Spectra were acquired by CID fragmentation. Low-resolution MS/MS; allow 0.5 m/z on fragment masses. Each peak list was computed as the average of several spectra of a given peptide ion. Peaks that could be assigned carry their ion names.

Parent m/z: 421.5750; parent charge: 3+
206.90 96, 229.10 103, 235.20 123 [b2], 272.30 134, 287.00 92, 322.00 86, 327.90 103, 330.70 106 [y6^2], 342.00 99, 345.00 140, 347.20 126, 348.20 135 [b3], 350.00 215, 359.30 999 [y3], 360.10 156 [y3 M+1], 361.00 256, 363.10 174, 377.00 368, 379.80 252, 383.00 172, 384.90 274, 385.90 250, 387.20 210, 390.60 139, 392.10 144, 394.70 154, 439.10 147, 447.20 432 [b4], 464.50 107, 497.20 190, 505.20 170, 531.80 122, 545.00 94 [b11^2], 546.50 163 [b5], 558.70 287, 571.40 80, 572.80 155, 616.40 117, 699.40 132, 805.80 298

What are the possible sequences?
YALVVGSDVLAR
Match probability: 0.99

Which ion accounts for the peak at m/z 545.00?
That peak, m/z 545.00, is b11^2: the first 11 residues (YALVVGSDVLA), charge 2+.

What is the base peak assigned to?
That's y3 at m/z 359.30, in other words the last 3 residues (LAR), charge 1+.